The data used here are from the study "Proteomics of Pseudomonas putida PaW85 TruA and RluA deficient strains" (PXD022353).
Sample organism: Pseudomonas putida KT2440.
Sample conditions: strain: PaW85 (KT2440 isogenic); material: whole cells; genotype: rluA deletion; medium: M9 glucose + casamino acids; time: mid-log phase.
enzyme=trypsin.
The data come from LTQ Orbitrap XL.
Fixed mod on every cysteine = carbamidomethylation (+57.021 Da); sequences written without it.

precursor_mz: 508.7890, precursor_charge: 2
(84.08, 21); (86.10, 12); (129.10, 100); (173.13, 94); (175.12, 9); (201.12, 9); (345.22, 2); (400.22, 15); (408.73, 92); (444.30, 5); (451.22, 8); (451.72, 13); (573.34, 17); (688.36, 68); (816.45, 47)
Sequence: SIKDEVVAR, very strong
Elemental formula: C43H77N13O15
Share of listed intensity explained: 75%
Bond coverage: 5 of 8
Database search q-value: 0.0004
Neutral mass: 1015.563 Da
Residues the ladder does not order: S1-I2, E5-V6, V7-A8
Assigned peaks: Imm-K-NH3 84.08, Imm-L/I 86.10, a2+ 173.13, y1+ 175.12, b2+ 201.12, y3+ 345.22, y7-NH3++ 400.22, y7++ 408.73, y5+ 573.34, y6+ 688.36, y7+ 816.45